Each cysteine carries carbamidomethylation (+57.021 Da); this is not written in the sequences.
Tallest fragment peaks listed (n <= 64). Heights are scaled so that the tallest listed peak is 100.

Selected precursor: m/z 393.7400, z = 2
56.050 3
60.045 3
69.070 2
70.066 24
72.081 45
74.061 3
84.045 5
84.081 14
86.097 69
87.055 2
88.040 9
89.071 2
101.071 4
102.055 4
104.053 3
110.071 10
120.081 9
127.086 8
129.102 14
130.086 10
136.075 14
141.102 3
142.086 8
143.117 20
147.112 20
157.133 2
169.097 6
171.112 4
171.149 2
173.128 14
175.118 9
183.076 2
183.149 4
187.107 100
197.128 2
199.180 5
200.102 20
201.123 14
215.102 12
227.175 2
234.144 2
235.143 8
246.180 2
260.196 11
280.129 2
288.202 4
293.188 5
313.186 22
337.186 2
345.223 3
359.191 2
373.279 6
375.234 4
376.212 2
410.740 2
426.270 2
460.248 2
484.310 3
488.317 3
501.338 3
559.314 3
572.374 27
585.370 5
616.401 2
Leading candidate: DVAQLIK
Confidence: 98%
Elemental formula: C35H63N9O11
Mass error: +0.9 ppm
Matched intensity: 67%
Cleavages seen: 5 of 6
Order not fixed by the main ion series: D1-V2
Peaks accounted for: V immonium = 72.081 | Q-NH3 immonium = 84.045 | K-NH3 immonium = 84.081 | L/I immonium = 86.097 | a1 = 88.040 | Q immonium = 101.071 | y1-H2O = 129.102 | y1-NH3 = 130.086 | int VA-CO = 143.117 | y1 = 147.112 | int VA = 171.112 | a2 = 187.107 | int LI-CO = 199.180 | int AQ = 200.102 | b2 = 215.102 | int LI = 227.175 | y2 = 260.196 | int AQL = 313.186 | y3 = 373.279 | int AQLI = 426.270 | y4-NH3 = 484.310 | y4 = 501.338 | y5 = 572.374

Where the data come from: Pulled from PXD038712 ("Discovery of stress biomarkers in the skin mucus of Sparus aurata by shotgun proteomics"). Source organism: Sparus aurata. The sample: material: skin mucus; treatment: hypoxia. The digesting enzyme was trypsin. The instrument was Q Exactive.